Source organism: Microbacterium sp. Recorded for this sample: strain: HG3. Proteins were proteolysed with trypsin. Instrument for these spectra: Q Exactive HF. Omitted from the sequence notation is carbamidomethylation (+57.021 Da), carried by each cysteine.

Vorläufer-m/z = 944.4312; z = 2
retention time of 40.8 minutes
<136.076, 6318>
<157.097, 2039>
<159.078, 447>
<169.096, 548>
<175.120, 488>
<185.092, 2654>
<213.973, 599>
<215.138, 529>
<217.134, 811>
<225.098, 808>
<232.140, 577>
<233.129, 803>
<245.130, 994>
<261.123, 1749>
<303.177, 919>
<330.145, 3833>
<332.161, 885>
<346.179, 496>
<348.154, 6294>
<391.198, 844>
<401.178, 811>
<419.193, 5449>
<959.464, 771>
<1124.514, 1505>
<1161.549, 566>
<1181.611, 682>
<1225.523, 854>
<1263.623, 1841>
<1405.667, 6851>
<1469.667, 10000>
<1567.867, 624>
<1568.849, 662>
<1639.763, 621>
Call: SPYAPFTTSTM[Oxidation]QQEAGR
Conf.: high
Next best: none
Elemental formula: C80H122N22O29S | Precursor mass error: +0.5 ppm | Cleavages seen: 6 of 16 | Measured neutral mass: 1886.848 Da
What each peak is:
<136.076, 6318> <immonium Y>
<157.097, 2039> <a2>
<159.078, 447> <none>
<169.096, 548> <AP internal>
<175.120, 488> <y1>
<185.092, 2654> <b2>
<213.973, 599> <none>
<215.138, 529> <none>
<217.134, 811> <PF-CO internal>
<225.098, 808> <none>
<232.140, 577> <y2>
<233.129, 803> <PY-CO internal>
<245.130, 994> <PF internal>
<261.123, 1749> <PY internal>
<303.177, 919> <y3>
<330.145, 3833> <b3-H2O>
<332.161, 885> <PYA internal>
<346.179, 496> <PFT internal>
<348.154, 6294> <b3>
<391.198, 844> <a4>
<401.178, 811> <b4-H2O>
<419.193, 5449> <b4>
<959.464, 771> <none>
<1124.514, 1505> <none>
<1161.549, 566> <y11-CH4SO>
<1181.611, 682> <none>
<1225.523, 854> <none>
<1263.623, 1841> <none>
<1405.667, 6851> <y13-CH4SO>
<1469.667, 10000> <y13>
<1567.867, 624> <none>
<1568.849, 662> <none>
<1639.763, 621> <y15-CH4SO>